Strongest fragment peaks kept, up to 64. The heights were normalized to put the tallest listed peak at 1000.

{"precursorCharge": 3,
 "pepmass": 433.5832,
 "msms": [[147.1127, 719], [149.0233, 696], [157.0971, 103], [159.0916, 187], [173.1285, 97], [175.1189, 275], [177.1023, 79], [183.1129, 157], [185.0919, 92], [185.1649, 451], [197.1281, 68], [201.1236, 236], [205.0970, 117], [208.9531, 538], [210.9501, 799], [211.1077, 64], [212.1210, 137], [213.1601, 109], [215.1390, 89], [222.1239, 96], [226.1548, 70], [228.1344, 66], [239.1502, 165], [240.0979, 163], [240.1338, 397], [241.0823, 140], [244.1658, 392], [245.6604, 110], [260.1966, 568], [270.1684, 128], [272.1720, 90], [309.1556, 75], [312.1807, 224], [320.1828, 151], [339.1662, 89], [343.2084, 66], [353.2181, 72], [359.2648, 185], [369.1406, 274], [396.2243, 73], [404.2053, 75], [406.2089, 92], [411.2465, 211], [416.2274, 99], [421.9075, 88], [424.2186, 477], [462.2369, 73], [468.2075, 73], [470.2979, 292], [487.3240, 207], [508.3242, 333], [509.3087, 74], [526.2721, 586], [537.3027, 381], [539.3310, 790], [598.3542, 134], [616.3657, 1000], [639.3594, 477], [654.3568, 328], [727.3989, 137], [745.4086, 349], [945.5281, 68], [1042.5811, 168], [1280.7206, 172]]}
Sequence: QKPSLEEQVIK
Estimated confidence: firm, 99%
Mods: none; Molecular formula: C57H99N15O19; Precursor mass error: +2.8 ppm; Matched intensity: 38%; Protein match: Kinectin (Ktn1, Q61595); Protein positions: 121-131
Annotated peaks: 616.3657 y5, 147.1127 y1, 260.1966 y2, 424.2186 b4-NH3, 240.1338 b2-NH3, 244.1658 y4(2+), 537.3027 b5-NH3, 745.4086 y6, 470.2979 y4-NH3, 487.3240 y4, 359.2648 y3, 1042.5811 y9, 239.1502 b2-H2O, 212.1210 b4-H2O(2+), 727.3989 y6-H2O, 598.3542 y5-H2O, 945.5281 y8

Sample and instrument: Organism: Mus musculus. Conditions of this sample: material: RNA pull-down eluate from differentiated neuronal cell lysate; extract: desthiobiotinylated RNA affinity purification. The protease here was trypsin. Instrument of acquisition: Q Exactive HF. These are deconvoluted peaks, so an ion of higher charge, the precursor included, can appear at its 1+ m/z.